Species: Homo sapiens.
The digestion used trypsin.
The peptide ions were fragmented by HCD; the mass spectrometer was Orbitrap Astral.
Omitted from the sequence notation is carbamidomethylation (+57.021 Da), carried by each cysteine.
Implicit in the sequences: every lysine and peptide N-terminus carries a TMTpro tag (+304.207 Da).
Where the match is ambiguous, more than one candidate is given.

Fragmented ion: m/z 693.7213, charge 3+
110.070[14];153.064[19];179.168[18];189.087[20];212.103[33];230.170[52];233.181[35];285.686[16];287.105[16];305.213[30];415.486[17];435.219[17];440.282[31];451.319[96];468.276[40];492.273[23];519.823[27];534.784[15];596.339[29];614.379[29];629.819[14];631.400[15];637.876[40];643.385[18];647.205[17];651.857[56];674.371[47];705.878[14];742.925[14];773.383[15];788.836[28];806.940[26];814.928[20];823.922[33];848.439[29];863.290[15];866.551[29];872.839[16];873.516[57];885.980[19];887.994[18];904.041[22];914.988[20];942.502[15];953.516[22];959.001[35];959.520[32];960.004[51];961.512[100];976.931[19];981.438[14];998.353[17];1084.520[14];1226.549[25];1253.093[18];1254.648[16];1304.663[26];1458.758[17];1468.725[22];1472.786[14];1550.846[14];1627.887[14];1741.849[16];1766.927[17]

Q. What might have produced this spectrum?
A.
* YQCKNYYK - 98%

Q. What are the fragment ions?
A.
m/z 451.319: y1
m/z 614.379: y2
m/z 468.276: b1
m/z 596.339: b2
m/z 651.857: b5^2
m/z 814.928: b7^2
m/z 440.282: a1
m/z 305.213: cleaved tag

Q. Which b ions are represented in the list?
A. b1, b2, b5 and b7.

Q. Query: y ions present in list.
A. y1 and y2.

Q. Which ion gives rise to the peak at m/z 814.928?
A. The ion at m/z 814.928 is b7^2, corresponding to the first 7 residues (YQCKNYY), charge 2+.

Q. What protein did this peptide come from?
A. Haptoglobin (HP, P00738), residues 50 to 57.